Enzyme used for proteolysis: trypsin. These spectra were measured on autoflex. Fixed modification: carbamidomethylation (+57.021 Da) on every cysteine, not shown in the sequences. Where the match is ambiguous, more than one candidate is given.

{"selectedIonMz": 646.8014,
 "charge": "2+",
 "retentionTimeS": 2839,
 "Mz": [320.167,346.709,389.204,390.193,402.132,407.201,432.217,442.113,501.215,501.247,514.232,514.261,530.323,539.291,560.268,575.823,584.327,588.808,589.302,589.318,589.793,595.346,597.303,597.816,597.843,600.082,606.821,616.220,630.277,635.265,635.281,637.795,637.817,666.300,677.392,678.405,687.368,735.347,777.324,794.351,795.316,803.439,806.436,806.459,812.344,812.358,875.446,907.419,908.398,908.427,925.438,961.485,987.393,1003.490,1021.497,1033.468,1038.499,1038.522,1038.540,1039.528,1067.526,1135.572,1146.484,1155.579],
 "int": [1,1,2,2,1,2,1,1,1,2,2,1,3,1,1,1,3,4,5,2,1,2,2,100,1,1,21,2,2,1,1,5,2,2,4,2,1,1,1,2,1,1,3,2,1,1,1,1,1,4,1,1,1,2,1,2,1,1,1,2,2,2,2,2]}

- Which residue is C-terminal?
  The residue is arginine (R).

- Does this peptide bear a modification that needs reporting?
  Yes. To report: phosphorylation on S3.

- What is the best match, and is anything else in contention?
  RYS(ph)EFELLR
Assignment confidence: almost certain
Runners-up: none

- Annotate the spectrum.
  - b2, 320.167
- y4, 530.323
- parent-H3PO4++, 597.816
- b4, 616.220
- parent-H2O++, 637.795
- y5, 677.392
- b6-H3PO4, 794.351
- y6, 806.436
- y7-H3PO4, 875.446
- b7-H3PO4, 907.419
- b7-H2O, 987.393
- y8-H3PO4, 1038.522

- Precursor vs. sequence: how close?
  m/z calculated: 646.8054. Resulting error: -6.1 ppm.

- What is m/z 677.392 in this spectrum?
  The ion y5 accounts for m/z 677.392: the last 5 residues (FELLR), charge 1+.

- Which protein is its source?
  Sorting nexin-4 (SNX4, O95219), residues 106 to 114.

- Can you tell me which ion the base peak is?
  m/z 597.816, ion parent-H3PO4++, the whole peptide after loss of phosphoric acid.